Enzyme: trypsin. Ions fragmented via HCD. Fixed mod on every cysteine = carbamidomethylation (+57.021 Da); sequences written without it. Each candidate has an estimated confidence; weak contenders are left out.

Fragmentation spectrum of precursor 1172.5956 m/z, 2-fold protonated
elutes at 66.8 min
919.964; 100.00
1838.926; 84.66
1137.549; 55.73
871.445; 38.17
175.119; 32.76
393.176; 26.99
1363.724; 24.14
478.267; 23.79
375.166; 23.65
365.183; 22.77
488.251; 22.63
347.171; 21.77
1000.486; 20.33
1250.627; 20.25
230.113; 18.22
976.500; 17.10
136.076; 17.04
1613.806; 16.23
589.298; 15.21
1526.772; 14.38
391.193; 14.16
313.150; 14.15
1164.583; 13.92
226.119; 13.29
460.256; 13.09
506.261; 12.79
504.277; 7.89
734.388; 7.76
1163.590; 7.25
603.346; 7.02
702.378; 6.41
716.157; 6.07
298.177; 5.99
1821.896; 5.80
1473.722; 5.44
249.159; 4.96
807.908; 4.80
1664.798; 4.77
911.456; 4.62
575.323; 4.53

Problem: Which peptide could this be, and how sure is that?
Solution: {"AGTYLPQSYLIHEHMVITDR": "confident"}

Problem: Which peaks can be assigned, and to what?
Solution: y15^2+ = 919.96, y15 = 1838.93, y9 = 1137.55, y7 = 871.45, y1 = 175.12, b4 = 393.18, y11 = 1363.72, a5 = 478.27, b4-H2O = 375.17, a4 = 365.18, b5-H2O = 488.25, y8 = 1000.49, y10 = 1250.63, b3 = 230.11, y16^2+ = 976.50, imm(Y) = 136.08, y13 = 1613.81, internal-PQSYL = 589.30, y12 = 1526.77, y3 = 391.19, internal-PQS = 313.15, internal-PQ = 226.12, b5 = 506.26, y4 = 504.28, y6 = 734.39, precursor-H2O^2+ = 1163.59, y5 = 603.35, internal-PQSYLI = 702.38, y15-NH3 = 1821.90, b13 = 1473.72, y15-NH3^2+ = 911.46

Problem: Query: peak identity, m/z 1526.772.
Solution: The peak at m/z 1526.772 comes from y12, that is, the last 12 residues (YLIHEHMVITDR), charge 1+.